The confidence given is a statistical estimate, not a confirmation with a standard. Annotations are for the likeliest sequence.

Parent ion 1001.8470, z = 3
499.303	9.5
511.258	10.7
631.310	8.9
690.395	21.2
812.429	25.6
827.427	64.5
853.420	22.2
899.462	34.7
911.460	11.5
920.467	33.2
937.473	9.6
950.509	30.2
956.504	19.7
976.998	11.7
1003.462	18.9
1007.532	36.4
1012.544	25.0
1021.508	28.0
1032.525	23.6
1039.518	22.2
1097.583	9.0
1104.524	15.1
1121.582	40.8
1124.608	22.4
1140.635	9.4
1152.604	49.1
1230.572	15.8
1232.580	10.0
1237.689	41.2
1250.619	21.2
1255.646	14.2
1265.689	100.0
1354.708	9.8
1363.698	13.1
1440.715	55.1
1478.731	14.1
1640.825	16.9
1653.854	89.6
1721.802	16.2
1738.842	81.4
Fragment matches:
m/z 1265.689: b12
m/z 1738.842: y15
m/z 1152.604: b11
m/z 1237.689: a12
m/z 1121.582: y10
m/z 1007.532: y9
m/z 950.509: y8
m/z 1021.508: b10-18
m/z 1124.608: a11
m/z 853.420: b8
m/z 1039.518: b10
m/z 690.395: y6
m/z 1250.619: y11
m/z 1640.825: b15
m/z 1721.802: y15-17
m/z 1255.646: b23^2+
m/z 1478.731: y13
m/z 1363.698: y12
m/z 511.258: b10-18^2+
First choice: RPVAGEQDVSLLPYDLENGPYPVGVYR
Reliability: strong, 90%
Runners-up: -
Modified residues: none
Calculated mass: 3002.5138 Da
Error: +1.8 ppm
Intensity explained: 54%
Bond coverage: 12 of 26
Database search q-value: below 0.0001
Residues the ladder does not order: R1-D8, V9-S10, P13-Y14, P20-Y21, P22-V23, G24-R27

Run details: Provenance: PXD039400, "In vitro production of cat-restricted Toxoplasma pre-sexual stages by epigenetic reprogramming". The study covers Homo sapiens and Toxoplasma gondii RH. Experimental condition: strain: RH AP2XII-1 mAID / AP2XI-2 mAID; material: infected human foreskin fibroblast cells; genotype: AP2XII-1 and AP2XI-2 conditional double knockdown (auxin-inducible degron); treatment: indole-3-acetic acid (AP2 depletion); time: 48 h; medium: DMEM with 10% fetal bovine serum. The protease used was trypsin. For these measurements the instrument was Q Exactive HF.